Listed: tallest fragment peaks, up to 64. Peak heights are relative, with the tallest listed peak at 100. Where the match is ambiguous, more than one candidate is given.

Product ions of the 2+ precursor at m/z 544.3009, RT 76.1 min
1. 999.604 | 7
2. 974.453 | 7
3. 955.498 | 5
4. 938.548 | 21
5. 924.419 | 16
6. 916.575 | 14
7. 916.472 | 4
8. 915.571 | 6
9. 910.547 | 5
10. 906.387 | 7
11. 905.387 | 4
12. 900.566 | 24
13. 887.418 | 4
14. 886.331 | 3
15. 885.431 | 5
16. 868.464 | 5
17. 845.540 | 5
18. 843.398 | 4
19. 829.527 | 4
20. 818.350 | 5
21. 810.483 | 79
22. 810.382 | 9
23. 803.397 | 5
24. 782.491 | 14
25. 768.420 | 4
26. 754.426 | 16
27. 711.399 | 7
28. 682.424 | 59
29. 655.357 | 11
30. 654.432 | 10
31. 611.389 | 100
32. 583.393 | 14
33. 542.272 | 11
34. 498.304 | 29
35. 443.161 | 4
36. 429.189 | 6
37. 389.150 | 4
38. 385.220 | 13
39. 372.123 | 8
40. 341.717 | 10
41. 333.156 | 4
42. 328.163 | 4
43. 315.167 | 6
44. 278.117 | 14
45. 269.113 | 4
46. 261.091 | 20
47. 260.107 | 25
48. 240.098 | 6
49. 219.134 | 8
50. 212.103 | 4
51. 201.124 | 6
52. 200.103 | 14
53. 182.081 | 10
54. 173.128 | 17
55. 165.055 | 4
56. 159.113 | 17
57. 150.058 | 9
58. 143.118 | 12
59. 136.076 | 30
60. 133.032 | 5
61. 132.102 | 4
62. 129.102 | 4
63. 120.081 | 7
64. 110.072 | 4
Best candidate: RLDLIAQQM
Probability: 99%
Modifications: none | Chemical formula: C46H82N14O14S | Calculated mass: 1086.5856 Da | Backbone bonds with an ion: 6 of 8 | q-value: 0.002 | Organism: Homo sapiens | Observed mass: 1086.587 Da | Residues the ladder does not order: R1-D3
Fragment assignments: 150.058 (y1 +M), 278.117 (y2 +Q), 385.220 (b3 +RLD), 498.304 (b4 +L), 611.389 (b5 +I), 682.424 (b6 +A), 341.717 (b6++), 810.483 (b7 +Q), 938.548 (b8 +Q), 260.107 (y2-H2O), 261.091 (y2-NH3), 389.150 (y3-NH3), 583.393 (a5), 654.432 (a6), 782.491 (a7), 910.547 (a8), 200.103 (internal AQ), 328.163 (internal AQQ)

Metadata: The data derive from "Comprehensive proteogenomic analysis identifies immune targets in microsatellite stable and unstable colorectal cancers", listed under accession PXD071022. The sample was obtained from Homo sapiens. Conditions of this sample: material: primary tumor tissue (colon); clinical group: gastrointestinal stromal tumor; extract: HLA class I peptides (W6/32 immunoprecipitation). Undigested sample; no protease applied. The spectra were recorded on Orbitrap Ascend.